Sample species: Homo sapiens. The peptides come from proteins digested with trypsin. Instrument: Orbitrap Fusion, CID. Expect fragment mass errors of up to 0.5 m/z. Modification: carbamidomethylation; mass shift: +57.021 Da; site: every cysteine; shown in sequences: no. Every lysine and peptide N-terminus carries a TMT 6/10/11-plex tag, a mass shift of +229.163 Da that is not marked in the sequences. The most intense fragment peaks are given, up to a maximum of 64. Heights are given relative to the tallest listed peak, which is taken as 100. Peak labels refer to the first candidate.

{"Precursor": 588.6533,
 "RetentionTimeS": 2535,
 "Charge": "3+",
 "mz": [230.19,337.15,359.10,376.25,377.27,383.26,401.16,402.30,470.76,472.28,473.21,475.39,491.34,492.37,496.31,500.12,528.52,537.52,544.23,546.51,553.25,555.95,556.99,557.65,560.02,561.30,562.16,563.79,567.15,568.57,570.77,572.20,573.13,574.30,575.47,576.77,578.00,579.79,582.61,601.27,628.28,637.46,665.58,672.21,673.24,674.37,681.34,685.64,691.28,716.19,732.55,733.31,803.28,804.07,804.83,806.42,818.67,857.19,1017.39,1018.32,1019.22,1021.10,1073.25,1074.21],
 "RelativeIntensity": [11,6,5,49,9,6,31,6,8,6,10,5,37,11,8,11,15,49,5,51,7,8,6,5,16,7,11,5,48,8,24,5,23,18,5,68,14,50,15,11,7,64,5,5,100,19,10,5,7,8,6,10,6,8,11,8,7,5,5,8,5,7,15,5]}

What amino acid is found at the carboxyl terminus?
K, that is, lysine.

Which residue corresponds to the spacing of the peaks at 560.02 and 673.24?
The spacing of 113.22 matches leucine or isoleucine (L/I), whose residue mass is 113.08.

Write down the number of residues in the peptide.
Number of residues: 12.

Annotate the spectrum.
376.25 [y(1)] | 491.34 [y(2)] | 691.28 [y(4)] | 806.42 [y(5)] | 546.51 [y(8)++] | 560.02 [b(3)] | 673.24 [b(4)] | 1073.25 [b(8)] | 537.52 [b(8)++] | 637.46 [b(10)++] | 359.10 [y(1)-NH3] | 473.21 [y(2)-H2O] | 582.61 [prec-H2O+++] | 377.27 [y(1) M+1] | 492.37 [y(2) M+1] | 674.37 [b(4) M+1] | 1074.21 [b(8) M+1]

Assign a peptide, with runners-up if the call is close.
#1 SNEIPSTDVTDK | 99%

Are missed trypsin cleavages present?
Missed cleavages: none.